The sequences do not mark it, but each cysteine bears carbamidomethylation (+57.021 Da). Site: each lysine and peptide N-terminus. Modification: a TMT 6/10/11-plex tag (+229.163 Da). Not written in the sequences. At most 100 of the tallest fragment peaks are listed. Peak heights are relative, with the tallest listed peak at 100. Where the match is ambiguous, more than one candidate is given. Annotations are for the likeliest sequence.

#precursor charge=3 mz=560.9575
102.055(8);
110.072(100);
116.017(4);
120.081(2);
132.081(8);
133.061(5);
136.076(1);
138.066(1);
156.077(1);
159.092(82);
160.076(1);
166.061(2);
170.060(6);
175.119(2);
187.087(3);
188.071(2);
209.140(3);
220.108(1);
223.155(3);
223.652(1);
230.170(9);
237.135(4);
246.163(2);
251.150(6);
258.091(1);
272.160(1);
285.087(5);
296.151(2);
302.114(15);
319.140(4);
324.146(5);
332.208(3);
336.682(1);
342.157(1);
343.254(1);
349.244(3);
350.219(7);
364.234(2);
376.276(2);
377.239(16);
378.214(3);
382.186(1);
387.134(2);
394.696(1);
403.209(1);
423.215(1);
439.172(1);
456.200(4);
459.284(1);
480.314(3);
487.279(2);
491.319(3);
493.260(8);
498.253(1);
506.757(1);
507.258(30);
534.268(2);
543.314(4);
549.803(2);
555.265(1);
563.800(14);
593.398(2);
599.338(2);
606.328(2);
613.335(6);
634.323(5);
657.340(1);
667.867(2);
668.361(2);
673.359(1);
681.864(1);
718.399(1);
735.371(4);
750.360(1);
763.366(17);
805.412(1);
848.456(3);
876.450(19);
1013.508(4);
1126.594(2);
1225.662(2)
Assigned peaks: [(133.061, "y1+"), (319.140, "y2+"), (456.200, "y3+"), (555.265, "y4+"), (805.412, "y6+"), (403.209, "y6++"), (377.239, "b1+"), (634.323, "b3+"), (763.366, "b4+"), (876.450, "b5+"), (1013.508, "b6+"), (507.258, "b6++"), (1126.594, "b7+"), (563.800, "b7++"), (1225.662, "b8+"), (613.335, "b8++"), (681.864, "b9++"), (302.114, "y2-NH3+"), (439.172, "y3-NH3+"), (394.696, "y6-NH3++"), (498.253, "b6-H2O++"), (349.244, "a1+"), (606.328, "a3+"), (735.371, "a4+"), (848.456, "a5+"), (209.140, "internal VH-CO"), (223.155, "internal LH-CO"), (237.135, "internal VH"), (251.150, "internal LH"), (258.091, "internal PC"), (296.151, "internal HW-CO"), (324.146, "internal HW"), (350.219, "internal HLV"), (364.234, "internal LHL"), (387.134, "internal PCE"), (423.215, "internal VHW"), (487.279, "internal HLVH"), (750.360, "internal PCELHL"), (102.055, "imm(E)"), (110.072, "imm(H)"), (120.081, "imm(F)"), (159.092, "imm(W)"), (230.170, "whole tag")]
Best candidate: FPCELHLVHWN (prob. 99%)
Calculated monoisotopic mass: 1679.8445 Da | Precursor error: +3.7 ppm | Explained intensity: 82% | Backbone bonds with an ion: 9 of 10 | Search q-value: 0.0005 | Protein match: Carbonic anhydrase (cahz, A0A669DDJ1) | Measured neutral mass: 1679.851 Da | Specificity: one end was not made by the enzyme | Stretches of unproven order: P2-C3

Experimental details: Sample source (organism): Oreochromis niloticus niloticus. Nile tilapia were infected with a virulent Streptococcus agalactiae strain (HN016) or its attenuated passage-derived strain (YM001), alongside uninfected controls, to study how the pathogen causes acute meningitis. Host tissues were analysed by TMT-labelled quantitative proteomics with high-pH peptide fractionation. The sample: fraction: 5. The proteins were cleaved with trypsin. How were the spectra acquired? On Q Exactive, using HCD.